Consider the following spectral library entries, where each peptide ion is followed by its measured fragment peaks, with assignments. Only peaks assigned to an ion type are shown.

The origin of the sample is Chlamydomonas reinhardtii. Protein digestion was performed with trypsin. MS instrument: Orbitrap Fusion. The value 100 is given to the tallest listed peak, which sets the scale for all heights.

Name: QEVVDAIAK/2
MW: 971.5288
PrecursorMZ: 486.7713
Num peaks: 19
129.1022 14 y1-H2O
147.1127 15 y1
201.1234 14 y2-NH3
218.1498 39 y2
230.1136 17 a2
240.0976 12 b2-H2O
241.0818 13 b2-NH3
258.1081 13 b2
286.1394 19 internal VDA
340.1501 17 b3-NH3
357.1765 10 b3
402.2713 12 y4
477.7657 100 precursor-H2O++
517.2984 45 y5
553.2615 13 b5-H2O
616.3660 32 y6
624.2990 34 b6-H2O
715.4362 26 y7
808.4207 10 b8-H2O
Posterior probability: 99%

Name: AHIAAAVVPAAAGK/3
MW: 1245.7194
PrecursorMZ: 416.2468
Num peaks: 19
129.1021 17 y1-H2O
141.1022 11 internal PA-CO
169.0968 13 internal PA
204.1341 14 y2
209.1030 29 b2
240.1339 32 internal PAA
257.6523 40 y6++
275.1711 14 y3
311.1712 17 internal PAAA
322.1870 29 b3
346.2086 17 y4
368.1929 13 internal PAAAG
393.2241 14 b4
464.2612 22 b5
507.3037 13 a6
514.2982 100 y6
535.2982 89 b6
606.3723 11 a7
634.3674 47 b7
Posterior probability: 99%

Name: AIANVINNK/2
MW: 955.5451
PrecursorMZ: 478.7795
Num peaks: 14
129.1023 18 y1-H2O
130.0862 6 y1-NH3
147.1127 12 y1
157.1335 100 a2
185.1284 39 b2
261.1555 10 y2
285.1553 16 internal ANV
358.1718 9 y3-NH3
375.1983 30 y3
488.2823 32 y4
587.3506 13 y5
701.3925 24 y6
755.4049 8 y7-NH3
772.4311 67 y7
Posterior probability: 99%